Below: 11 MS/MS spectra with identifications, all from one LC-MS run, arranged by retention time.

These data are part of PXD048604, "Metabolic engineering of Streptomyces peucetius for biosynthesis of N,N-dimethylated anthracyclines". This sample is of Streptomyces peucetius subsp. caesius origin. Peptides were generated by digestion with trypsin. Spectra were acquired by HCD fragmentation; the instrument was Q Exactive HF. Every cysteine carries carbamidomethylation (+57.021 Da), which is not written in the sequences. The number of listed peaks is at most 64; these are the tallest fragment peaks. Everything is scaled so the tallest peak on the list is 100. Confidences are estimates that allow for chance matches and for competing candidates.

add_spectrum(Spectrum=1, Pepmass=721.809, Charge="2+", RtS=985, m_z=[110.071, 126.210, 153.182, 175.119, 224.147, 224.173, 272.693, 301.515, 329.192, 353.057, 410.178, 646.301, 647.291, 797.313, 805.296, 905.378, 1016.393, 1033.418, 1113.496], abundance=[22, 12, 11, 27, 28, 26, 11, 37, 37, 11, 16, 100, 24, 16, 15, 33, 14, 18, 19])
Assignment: NTGHQSGDPVCDR, high, 90%
Modified residues: only the fixed ones
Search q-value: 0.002
What each peak is:
imm. H	110.07
y1	175.12
b4	410.18
y5	646.30
b8	797.31
y8	905.38
y9-17	1016.39
y9	1033.42

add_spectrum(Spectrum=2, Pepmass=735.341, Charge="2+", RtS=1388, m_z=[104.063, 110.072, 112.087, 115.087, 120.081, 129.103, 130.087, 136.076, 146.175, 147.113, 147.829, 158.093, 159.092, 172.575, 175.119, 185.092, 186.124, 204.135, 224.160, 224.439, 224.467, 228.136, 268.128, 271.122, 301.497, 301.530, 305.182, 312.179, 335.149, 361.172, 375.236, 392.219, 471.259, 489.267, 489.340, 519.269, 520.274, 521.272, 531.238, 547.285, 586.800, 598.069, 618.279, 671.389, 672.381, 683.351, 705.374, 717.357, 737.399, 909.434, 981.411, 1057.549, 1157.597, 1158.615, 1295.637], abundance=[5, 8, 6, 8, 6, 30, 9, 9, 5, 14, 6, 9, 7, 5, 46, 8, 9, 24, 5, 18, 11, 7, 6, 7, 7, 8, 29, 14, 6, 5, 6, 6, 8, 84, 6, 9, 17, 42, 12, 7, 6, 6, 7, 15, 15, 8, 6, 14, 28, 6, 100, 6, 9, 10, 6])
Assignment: MRQDSFTDPSTGK, very high, 99%
Modified residues: none
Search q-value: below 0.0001
What each peak is:
imm. R-17	112.09
imm. F	120.08
y1-18	129.10
y1-17	130.09
y1	147.11
y2-18	186.12
y2	204.14
b2-17	271.12
y3	305.18
y4	392.22
y5-18	471.26
y5	489.27
b4	531.24
b8	981.41

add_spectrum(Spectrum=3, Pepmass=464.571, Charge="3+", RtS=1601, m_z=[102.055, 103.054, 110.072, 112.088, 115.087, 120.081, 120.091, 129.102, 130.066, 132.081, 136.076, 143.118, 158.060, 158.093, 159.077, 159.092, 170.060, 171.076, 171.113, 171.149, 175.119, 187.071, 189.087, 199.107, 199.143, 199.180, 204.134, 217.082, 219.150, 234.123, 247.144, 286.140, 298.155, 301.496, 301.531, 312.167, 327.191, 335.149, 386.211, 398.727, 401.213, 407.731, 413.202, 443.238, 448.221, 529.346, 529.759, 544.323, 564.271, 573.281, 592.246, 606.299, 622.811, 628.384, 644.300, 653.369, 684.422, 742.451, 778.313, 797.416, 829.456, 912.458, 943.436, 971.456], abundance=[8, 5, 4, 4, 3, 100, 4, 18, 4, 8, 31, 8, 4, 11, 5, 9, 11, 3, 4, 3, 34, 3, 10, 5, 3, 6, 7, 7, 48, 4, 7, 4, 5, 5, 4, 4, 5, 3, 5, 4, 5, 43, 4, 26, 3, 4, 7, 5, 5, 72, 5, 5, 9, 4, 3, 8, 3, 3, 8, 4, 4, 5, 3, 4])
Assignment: FVSEDGSPRLER, high, 90%
Modified residues: none
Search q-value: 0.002
What each peak is:
imm. E	102.06
imm. R-17	112.09
imm. F	120.08
y1-17	158.09
y1	175.12
internal SE-28	189.09
internal SE	217.08
a2	219.15
b2	247.14
y5-17^2	327.19
y7-18^2	398.73
y7^2	407.73
y9^2	529.76
y10-18^2	564.27
y10^2	573.28
y11^2	622.81
y5-17	653.37
y8-17	912.46

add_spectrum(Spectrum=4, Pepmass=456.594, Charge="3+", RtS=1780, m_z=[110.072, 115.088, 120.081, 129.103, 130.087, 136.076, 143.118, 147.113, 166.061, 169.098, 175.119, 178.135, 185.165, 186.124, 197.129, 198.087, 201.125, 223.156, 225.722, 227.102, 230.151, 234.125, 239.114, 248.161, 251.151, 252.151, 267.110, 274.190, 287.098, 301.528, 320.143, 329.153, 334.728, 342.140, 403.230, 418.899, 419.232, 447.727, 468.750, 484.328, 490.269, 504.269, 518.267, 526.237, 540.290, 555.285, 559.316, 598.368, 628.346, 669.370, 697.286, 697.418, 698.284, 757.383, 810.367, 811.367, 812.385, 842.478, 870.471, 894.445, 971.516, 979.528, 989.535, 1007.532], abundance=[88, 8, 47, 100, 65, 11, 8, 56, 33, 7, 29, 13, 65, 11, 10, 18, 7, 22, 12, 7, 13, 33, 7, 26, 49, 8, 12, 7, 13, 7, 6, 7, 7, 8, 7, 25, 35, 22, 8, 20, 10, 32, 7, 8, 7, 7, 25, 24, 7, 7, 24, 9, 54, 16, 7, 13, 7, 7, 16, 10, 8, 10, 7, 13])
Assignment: LHETDRLAALTK, high, 90%
Modified residues: none
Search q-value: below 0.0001
What each peak is:
imm. H	110.07
y1-18	129.10
y1-17	130.09
y1	147.11
a2	223.16
y2-18	230.15
y2	248.16
b2	251.15
y11^3	418.90
y11^3 isotope	419.23
b8^2	468.75
b9^2	504.27
y10^2	559.32
b9	1007.53

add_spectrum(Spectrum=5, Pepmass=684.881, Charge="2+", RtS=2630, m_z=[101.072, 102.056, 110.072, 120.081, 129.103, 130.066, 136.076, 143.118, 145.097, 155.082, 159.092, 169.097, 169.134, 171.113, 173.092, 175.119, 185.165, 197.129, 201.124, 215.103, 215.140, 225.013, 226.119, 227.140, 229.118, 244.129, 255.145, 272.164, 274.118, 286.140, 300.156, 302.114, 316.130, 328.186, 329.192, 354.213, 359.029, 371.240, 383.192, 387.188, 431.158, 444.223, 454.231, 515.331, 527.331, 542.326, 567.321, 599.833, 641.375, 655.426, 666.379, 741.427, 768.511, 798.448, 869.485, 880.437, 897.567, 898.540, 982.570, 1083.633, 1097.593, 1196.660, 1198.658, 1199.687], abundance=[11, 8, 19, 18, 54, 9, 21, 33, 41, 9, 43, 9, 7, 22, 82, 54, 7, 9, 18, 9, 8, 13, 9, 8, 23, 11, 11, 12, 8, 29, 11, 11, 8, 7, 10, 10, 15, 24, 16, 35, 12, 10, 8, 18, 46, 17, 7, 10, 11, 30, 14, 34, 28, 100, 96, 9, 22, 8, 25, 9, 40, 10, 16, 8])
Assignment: TAVDIAGPELGAVR, very high, 99%
Modified residues: none
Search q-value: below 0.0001
What each peak is:
imm. E	102.06
internal AV-28	143.12
a2	145.10
b2-18	155.08
internal AV	171.11
b2	173.09
y1	175.12
internal DI-28	201.12
internal VD	215.10
internal AGP	226.12
internal DI	229.12
b3	272.16
internal AVD	286.14
internal DIA	300.16
internal VDI	328.19
b4	387.19
y5	515.33
y7	741.43
y8	798.45
y9	869.49
y10	982.57
y11	1097.59
y12	1196.66

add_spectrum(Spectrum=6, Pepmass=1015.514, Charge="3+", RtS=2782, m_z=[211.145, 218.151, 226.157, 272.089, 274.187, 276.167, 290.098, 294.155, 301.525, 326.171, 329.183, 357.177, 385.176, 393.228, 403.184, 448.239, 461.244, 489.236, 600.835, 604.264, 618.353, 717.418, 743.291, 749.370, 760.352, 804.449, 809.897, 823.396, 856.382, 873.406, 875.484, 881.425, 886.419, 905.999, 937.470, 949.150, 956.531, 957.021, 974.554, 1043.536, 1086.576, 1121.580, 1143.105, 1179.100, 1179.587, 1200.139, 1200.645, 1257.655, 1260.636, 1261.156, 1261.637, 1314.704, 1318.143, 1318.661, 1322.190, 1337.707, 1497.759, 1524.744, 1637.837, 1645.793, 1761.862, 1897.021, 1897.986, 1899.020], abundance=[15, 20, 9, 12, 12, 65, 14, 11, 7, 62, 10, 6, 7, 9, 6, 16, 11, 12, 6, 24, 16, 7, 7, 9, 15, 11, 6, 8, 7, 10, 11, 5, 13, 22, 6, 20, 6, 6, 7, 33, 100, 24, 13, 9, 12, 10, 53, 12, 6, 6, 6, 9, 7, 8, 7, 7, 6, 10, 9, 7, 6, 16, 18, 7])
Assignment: SDSLQDNLPYTPTAARPIGGGTTAVVADTR, high, 90%
Modified residues: none
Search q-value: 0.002
What each peak is:
b3-18	272.09
y2	276.17
b3	290.10
internal SLQ	329.18
internal LQD	357.18
b4-18	385.18
b4	403.18
b7-17	743.29
b8-17	856.38
b8	873.41
y19^2	906.00
y20^2	956.53
y22^2	1086.58
y23^2	1143.11
y24^2	1200.14
y25^2	1257.66
y14	1314.70
b27-18^2	1318.66

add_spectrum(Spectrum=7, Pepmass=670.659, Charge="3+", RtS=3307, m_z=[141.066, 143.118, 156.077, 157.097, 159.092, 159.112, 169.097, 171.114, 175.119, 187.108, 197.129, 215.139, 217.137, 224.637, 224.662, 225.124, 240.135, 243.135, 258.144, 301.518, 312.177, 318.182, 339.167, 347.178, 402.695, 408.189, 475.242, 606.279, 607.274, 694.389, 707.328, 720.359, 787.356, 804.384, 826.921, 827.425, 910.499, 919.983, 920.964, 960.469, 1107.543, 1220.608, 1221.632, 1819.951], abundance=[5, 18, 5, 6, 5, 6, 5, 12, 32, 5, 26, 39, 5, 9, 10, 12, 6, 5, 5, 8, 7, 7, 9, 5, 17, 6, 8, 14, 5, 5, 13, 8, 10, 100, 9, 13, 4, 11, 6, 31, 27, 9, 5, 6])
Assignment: ELNSGGTMLFGVPTMYHR, very high, 99%
Modified residues: none
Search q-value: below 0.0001
What each peak is:
internal GV	157.10
y1	175.12
internal VP	197.13
a2	215.14
b2-18	225.12
b2	243.14
y2	312.18
internal LFG	318.18
b3-18	339.17
y6^2	402.70
y3	475.24
y4	606.28
y5	707.33
y6-17	787.36
y6	804.38
y8	960.47
y9	1107.54
y10	1220.61

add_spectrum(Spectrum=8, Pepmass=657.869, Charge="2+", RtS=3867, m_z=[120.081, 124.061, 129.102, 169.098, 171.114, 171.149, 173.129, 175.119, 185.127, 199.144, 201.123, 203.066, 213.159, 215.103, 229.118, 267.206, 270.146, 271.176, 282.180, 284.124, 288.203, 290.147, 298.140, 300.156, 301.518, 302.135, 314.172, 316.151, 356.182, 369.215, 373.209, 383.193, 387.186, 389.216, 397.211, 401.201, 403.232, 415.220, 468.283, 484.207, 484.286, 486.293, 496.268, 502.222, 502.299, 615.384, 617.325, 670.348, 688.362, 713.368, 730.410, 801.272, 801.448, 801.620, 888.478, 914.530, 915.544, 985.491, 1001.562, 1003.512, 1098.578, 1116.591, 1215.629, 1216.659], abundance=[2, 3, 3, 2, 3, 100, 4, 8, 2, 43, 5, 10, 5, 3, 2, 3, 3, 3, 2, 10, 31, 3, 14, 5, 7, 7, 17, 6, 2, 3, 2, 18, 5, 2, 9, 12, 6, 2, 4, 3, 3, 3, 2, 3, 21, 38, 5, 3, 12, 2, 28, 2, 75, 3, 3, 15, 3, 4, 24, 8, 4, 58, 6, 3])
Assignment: VVDSIADLVDRI, very high, 99%
Modified residues: none
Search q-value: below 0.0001
What each peak is:
a2	171.15
internal SI-28	173.13
internal IA	185.13
b2	199.14
internal SI	201.12
internal DS	203.07
internal LV	213.16
internal VD	215.10
internal DL	229.12
y2-17	271.18
internal VDS-18	284.12
y2	288.20
internal DSI-18	298.14
internal IAD	300.16
internal VDS	302.14
b3	314.17
internal DSI	316.15
a4	373.21
b4-18	383.19
internal DSIA	387.19
b4	401.20
y3	403.23
internal VDSI	415.22
y4-18	484.29
y4	502.30
y5	615.38
y6	730.41
y7	801.45
y8	914.53
y9	1001.56
y10-18	1098.58
y10	1116.59

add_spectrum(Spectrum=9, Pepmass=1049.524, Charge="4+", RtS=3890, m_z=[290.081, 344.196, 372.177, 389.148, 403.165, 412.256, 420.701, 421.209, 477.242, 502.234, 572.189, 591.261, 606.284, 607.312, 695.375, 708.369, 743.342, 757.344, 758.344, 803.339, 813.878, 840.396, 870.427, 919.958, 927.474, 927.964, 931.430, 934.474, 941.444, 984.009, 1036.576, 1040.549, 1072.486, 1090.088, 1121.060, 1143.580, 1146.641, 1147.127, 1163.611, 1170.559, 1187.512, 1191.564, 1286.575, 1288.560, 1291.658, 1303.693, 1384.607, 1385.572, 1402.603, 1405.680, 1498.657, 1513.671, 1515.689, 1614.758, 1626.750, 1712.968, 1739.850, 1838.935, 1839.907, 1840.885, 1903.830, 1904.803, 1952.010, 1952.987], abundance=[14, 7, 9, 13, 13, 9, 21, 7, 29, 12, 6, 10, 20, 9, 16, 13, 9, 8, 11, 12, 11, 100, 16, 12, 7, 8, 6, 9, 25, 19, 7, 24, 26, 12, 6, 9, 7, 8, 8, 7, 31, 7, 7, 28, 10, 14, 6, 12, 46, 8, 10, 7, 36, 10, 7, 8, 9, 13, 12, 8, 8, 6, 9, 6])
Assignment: VLKPVFSCPDPIRGGDDILVLCEVLNTDMTPHESNTR, high, 90%
Modified residues: only the fixed ones
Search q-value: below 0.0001
What each peak is:
internal CE	290.08
internal PVF	344.20
y6^2	372.18
internal CEV	389.15
internal LCE	403.17
y7^2	420.70
y4	477.24
internal VLCE	502.23
internal PVFSC	591.26
y5	606.28
y6	743.34
y13^2	758.34
y7	840.40
b17^2	927.47
y8	941.44
b18^2	984.01
b19^2	1040.55
y9	1072.49
b20^2	1090.09
b10	1143.58
y10	1187.51
y11	1288.56
y12-17	1385.57
y12	1402.60
y13-17	1498.66
y13	1515.69
y14	1614.76
y16	1903.83

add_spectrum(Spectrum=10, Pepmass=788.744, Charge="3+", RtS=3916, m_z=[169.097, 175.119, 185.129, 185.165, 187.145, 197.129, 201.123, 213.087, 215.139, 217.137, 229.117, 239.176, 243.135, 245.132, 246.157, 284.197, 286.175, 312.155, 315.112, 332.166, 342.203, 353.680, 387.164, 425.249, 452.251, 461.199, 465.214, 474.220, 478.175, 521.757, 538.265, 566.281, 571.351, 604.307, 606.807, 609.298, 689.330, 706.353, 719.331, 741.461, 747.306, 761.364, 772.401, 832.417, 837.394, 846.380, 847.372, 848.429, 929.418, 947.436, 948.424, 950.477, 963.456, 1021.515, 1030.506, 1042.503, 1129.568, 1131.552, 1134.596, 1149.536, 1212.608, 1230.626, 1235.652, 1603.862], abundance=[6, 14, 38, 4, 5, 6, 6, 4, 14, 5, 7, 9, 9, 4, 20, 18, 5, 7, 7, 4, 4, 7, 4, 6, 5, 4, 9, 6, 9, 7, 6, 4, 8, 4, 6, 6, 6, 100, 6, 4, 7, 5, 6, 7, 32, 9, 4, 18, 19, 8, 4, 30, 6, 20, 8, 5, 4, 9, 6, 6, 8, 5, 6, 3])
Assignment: IAVPGCYPTAVTLALMPAYEAR, very high, 99%
Modified residues: only the fixed ones
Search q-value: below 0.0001
What each peak is:
internal PA	169.10
y1	175.12
b2	185.13
internal TL-28	187.15
internal VP	197.13
internal VT	201.12
internal TL	215.14
internal LM-28	217.14
internal LM	245.13
y2	246.16
b3	284.20
internal TLA	286.18
internal PGC	315.11
y6^2	353.68
internal PGCY	478.18
y4	538.27
y5	609.30
y6-17	689.33
y6	706.35
b7	761.36
y7	837.39
y8	950.48
y9	1021.52
b10	1030.51
b11	1129.57
y10	1134.60
b12-18	1212.61
b12	1230.63
y11	1235.65
y15	1603.86

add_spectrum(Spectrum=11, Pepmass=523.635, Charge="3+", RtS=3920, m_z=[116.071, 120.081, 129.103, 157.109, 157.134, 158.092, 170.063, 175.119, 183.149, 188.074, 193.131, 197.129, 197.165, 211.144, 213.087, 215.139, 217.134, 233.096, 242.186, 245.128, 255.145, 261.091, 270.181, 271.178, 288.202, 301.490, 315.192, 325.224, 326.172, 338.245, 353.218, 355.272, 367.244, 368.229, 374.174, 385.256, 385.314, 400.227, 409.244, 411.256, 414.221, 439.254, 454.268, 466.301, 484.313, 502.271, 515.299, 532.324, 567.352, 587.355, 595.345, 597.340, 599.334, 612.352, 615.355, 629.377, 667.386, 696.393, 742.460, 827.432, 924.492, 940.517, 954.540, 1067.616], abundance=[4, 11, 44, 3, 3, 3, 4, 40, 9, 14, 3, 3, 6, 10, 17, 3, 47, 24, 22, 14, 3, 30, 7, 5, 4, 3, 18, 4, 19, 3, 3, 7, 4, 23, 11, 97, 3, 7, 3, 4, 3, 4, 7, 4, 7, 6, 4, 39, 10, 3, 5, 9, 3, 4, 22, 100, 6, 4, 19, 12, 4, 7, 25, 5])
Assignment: MELKLPDLPFPLR, very high, 99%
Modified residues: none
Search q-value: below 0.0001
What each peak is:
imm. F	120.08
y1-18	157.11
y1-17	158.09
y1	175.12
internal LP-28	183.15
y3^2	193.13
internal LP	211.14
internal PD	213.09
internal PF-28	217.13
a2	233.10
internal LK	242.19
internal PF	245.13
b2	261.09
y2-17	271.18
y2	288.20
y5^2	315.19
internal LPD	326.17
internal LKL	355.27
y3-18	367.24
y3-17	368.23
b3	374.17
y3	385.26
b7^2	414.22
internal LPDL	439.25
internal KLPD	454.27
internal ELKL	484.31
b4	502.27
y4-17	515.30
y4	532.32
a5	587.36
b5-18	597.34
y5-17	612.35
b5	615.36
y5	629.38
y6	742.46
b7	827.43
b8	940.52
y8	954.54
y9	1067.62